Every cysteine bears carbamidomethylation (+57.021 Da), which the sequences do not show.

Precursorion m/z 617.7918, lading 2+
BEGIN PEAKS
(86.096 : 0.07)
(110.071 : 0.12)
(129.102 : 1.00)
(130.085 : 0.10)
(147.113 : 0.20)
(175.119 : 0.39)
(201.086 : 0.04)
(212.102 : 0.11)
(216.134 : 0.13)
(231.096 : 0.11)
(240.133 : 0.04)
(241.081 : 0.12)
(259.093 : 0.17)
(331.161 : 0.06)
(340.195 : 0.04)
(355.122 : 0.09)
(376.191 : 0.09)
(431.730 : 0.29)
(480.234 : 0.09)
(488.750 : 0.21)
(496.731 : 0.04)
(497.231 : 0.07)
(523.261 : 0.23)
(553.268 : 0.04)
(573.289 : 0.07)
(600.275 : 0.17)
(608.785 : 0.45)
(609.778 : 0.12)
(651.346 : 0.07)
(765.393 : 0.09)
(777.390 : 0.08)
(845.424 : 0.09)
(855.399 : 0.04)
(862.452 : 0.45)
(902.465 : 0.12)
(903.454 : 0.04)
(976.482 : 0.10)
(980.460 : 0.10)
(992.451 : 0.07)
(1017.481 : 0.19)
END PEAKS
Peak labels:
y1+ 175.12
y3+ 376.19
y4+ 523.26
y5+ 651.35
y6+ 765.39
y7+ 862.45
y7++ 431.73
y8+ 976.48
y8++ 488.75
y9++ 553.27
b2+ 259.09
y7-NH3+ 845.42
y8-NH3++ 480.23
b2-H2O+ 241.08
b3-H2O+ 355.12
a2+ 231.10
precursor-H2O++ 608.79
int(NP) 212.10
int(PNK) 340.20
Suggested sequence: EENPNKFNSR
Confidence in the match: confident
Other contenders: -
Modifications: none; Mass error: -3.9 ppm; Matched intensity: 53%; Cleavages seen: 8 of 9; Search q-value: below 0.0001; Observed mass: 1233.569 Da; Residues the ladder does not order: N8-S9

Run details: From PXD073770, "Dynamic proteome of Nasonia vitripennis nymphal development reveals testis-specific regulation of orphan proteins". Sample source (organism): Nasonia vitripennis. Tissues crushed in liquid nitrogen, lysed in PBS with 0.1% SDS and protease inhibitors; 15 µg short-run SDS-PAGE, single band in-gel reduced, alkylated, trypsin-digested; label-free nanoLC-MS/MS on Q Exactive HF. The proteins underwent trypsin digestion. Run on Q Exactive HF.